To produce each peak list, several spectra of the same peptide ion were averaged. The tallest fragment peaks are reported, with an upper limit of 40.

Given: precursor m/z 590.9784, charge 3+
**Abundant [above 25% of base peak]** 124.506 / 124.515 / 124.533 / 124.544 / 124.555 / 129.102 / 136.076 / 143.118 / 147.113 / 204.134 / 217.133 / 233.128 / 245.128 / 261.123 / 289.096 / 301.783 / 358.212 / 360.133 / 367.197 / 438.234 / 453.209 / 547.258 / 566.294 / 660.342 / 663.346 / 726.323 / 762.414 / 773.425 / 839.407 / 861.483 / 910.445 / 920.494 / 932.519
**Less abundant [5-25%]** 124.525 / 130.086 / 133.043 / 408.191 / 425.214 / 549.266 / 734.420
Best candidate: VTDHPLVVALC(cam)QAYGK [99%]
Modified residues: carbamidomethylation on C11
Theoretical neutral mass: 1769.9134 Da
Bond coverage: 11 of 15
Organism: Escherichia coli
Residues the ladder does not order: V1-H4, P5-L6
Fragment assignments:
147.113	y1
204.134	y2
367.197	y3
438.234	y4
566.294	y5
726.323	y6
839.407	y7
910.445	y8
453.209	b4
663.346	b6
762.414	b7
861.483	b8
932.519	b9
129.102	y1-H2O
130.086	y1-NH3
549.266	y5-NH3
425.214	a4
734.420	a7
289.096	int. C(cam)Q
360.133	int. C(cam)QA
133.043	imm(C(cam))
136.076	imm(Y)

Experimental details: Taxon: Escherichia coli. For these spectra the fragmentation method was HCD.